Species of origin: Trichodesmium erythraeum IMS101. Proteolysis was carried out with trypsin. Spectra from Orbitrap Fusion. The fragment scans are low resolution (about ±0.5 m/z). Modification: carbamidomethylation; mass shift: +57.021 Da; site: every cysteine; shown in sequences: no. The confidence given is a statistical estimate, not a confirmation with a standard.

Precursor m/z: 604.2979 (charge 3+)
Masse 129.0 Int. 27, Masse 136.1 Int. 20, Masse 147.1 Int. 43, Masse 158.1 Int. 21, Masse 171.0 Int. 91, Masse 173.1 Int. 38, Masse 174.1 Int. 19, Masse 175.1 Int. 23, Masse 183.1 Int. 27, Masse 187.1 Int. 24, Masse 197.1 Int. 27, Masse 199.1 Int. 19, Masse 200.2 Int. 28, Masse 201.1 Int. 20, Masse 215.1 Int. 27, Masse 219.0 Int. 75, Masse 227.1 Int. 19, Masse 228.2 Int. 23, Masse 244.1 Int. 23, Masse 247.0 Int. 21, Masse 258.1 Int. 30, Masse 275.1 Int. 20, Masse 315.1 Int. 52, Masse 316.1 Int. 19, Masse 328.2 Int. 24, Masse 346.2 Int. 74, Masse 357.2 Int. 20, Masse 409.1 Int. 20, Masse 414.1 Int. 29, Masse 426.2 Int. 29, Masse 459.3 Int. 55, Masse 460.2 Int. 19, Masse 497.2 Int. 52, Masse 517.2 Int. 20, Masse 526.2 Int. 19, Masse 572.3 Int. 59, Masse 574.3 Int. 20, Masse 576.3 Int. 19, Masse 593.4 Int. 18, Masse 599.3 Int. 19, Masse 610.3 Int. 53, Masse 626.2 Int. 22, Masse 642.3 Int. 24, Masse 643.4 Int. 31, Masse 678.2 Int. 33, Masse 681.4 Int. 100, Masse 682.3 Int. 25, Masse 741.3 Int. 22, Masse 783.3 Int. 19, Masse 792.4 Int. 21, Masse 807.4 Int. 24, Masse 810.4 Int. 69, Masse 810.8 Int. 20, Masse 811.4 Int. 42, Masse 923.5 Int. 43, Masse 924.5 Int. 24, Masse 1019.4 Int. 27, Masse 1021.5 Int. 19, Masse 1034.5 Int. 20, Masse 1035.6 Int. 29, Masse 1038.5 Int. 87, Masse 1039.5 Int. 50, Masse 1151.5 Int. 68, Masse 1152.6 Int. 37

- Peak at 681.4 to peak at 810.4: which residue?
  Here the gap is 129.0, a match for glutamate (E) with its residue mass of 129.0.

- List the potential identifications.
  #1 DMGEQVLDLEALANHR: 0.99

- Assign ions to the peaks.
  158.1 [y1-NH3] | 175.1 [y1] | 219.0 [a2] | 247.0 [b2] | 409.1 [y3-NH3] | 426.2 [y3] | 497.2 [y4] | 576.3 [y10++] | 610.3 [y5] | 626.2 [y11++] | 642.3 [b6-H2O] | 681.4 [y6] | 682.3 [y6 iso1] | 783.3 [y14++] | 792.4 [y7-H2O] | 810.4 [y7] | 923.5 [y8] | 924.5 [y8 iso1] | 1021.5 [y9-NH3] | 1038.5 [y9] | 1039.5 [y9 iso1] | 1151.5 [y10] | 1152.6 [y10 iso1]

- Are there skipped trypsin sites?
  None were missed.

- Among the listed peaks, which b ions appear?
  b2.